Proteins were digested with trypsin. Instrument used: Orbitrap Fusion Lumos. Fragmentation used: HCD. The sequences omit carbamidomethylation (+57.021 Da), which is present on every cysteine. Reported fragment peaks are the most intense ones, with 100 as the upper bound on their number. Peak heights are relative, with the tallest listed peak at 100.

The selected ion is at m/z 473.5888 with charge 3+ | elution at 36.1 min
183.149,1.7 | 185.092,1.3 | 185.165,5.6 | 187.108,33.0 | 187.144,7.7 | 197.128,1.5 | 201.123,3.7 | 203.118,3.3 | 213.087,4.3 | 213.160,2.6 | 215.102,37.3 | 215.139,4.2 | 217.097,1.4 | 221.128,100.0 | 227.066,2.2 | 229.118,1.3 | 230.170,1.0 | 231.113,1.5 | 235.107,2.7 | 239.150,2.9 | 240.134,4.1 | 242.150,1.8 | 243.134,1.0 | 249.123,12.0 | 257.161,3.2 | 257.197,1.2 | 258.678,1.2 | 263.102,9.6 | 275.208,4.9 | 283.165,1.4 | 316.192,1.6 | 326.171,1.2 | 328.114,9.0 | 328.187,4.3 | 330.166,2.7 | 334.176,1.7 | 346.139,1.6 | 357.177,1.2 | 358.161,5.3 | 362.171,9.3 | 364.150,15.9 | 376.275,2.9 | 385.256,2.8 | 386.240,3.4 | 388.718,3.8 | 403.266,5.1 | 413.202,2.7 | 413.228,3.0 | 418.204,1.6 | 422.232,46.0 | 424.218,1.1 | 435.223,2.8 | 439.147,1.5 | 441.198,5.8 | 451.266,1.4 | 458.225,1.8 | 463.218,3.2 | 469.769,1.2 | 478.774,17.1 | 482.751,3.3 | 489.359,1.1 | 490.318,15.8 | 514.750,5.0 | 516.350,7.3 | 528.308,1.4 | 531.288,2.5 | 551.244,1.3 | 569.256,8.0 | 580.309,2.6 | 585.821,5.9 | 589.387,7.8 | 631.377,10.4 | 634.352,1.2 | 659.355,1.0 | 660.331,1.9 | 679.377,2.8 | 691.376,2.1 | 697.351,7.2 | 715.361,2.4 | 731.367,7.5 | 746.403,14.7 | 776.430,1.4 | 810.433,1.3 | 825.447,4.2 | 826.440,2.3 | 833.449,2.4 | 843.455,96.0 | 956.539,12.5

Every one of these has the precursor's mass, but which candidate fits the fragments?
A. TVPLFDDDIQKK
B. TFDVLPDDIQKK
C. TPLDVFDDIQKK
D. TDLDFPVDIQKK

B, TFDVLPDDIQKK. b and y ion matches: 9 for A, 17 for B, 8 for C and 8 for D.

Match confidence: almost certain
Peak assignments:
m/z 275.208: y2 +KK
m/z 403.266: y3 +Q
m/z 516.350: y4 +I
m/z 258.678: y4²⁺
m/z 631.377: y5 +D
m/z 316.192: y5²⁺
m/z 746.403: y6 +D
m/z 843.455: y7 +P
m/z 422.232: y7²⁺
m/z 956.539: y8 +L
m/z 478.774: y8²⁺
m/z 528.308: y9²⁺ +V
m/z 585.821: y10²⁺ +D
m/z 659.355: y11²⁺ +F
m/z 249.123: b2 +TF
m/z 364.150: b3 +D
m/z 463.218: b4 +V
m/z 257.197: y2-H2O
m/z 385.256: y3-H2O
m/z 386.240: y3-NH3
m/z 825.447: y7-H2O
m/z 413.228: y7-H2O²⁺
m/z 469.769: y8-H2O²⁺
m/z 231.113: b2-H2O
m/z 346.139: b3-H2O
m/z 221.128: a2
m/z 435.223: a4
m/z 185.092: PD-CO internal
m/z 185.165: VL-CO internal
m/z 187.108: DV-CO internal
m/z 201.123: DI-CO internal
m/z 213.087: PD internal
m/z 213.160: VL internal
m/z 215.102: DV internal
m/z 229.118: DI internal
m/z 235.107: FD-CO internal
m/z 242.150: IQ internal
m/z 257.161: QK internal
m/z 263.102: FD internal
m/z 326.171: LPD internal
m/z 328.114: PDD internal
m/z 328.187: DVL internal
m/z 357.177: DIQ internal
m/z 362.171: FDV internal
m/z 441.198: LPDD internal
m/z 569.256: PDDIQ internal
m/z 697.351: PDDIQK internal
Probably co-isolated: LGPVEYLR/2 at m/z 473.77, with y3 451.266, y4 580.309, y5 679.377, y6 776.430, y7 833.449